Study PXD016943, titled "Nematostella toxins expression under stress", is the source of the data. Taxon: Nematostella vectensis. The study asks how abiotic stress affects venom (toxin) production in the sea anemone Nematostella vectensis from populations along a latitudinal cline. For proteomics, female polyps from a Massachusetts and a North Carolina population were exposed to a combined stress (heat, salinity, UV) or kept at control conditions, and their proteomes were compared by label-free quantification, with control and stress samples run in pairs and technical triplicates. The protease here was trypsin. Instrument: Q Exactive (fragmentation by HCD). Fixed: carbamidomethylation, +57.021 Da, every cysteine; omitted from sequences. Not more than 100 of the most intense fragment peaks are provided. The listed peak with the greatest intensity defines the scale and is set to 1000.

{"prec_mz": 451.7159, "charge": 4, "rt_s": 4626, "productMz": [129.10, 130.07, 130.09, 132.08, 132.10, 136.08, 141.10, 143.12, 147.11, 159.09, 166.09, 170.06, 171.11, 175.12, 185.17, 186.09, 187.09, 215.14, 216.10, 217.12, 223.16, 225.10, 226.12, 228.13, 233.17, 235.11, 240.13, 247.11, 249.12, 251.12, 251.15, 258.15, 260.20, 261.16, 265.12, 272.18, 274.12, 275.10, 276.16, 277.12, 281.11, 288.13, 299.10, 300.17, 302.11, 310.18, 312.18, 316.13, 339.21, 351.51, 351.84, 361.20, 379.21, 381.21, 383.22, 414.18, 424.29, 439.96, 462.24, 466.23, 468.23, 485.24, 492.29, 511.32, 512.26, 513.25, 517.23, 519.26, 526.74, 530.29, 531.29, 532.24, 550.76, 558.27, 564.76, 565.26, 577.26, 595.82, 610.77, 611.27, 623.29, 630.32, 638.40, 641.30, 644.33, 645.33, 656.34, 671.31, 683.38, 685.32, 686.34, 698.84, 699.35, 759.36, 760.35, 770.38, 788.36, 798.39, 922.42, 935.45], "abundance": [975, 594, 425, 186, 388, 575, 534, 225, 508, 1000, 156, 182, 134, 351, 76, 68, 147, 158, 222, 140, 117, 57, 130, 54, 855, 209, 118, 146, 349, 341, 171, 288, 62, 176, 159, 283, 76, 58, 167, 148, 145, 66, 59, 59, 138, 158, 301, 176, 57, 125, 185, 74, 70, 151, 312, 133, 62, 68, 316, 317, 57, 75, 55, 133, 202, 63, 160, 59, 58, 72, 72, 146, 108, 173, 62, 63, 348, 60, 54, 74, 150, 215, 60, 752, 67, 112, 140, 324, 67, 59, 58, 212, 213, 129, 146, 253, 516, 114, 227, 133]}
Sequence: MFEHIRPGCVDWEK [very high, 99%]
Molecular formula: C80H118N22O22S2
Monoisotopic mass: 1802.8232 Da
Cleavages seen: 8 of 13
From protein: Uncharacterized protein (NEMVEDRAFT_v1g167354, A7S7E1)
Residues: 442-455
Protein's organism: Nematostella vectensis
Neutral mass: 1802.834 Da
Ion assignments: y1-H2O+ at 129.10, y1-NH3+ at 130.09, y1+ at 147.11, Imm-W at 159.09, a2+ at 251.12, y2-H2O+ at 258.15, y2+ at 276.16, int. FEH at 414.18, y3+ at 462.24, y11+++ at 466.23, y13+++ at 558.27, b9++ at 564.76, y9-NH3++ at 565.26, y4+ at 577.26, y10++ at 630.32, y11++ at 698.84, y11++ 13C at 699.35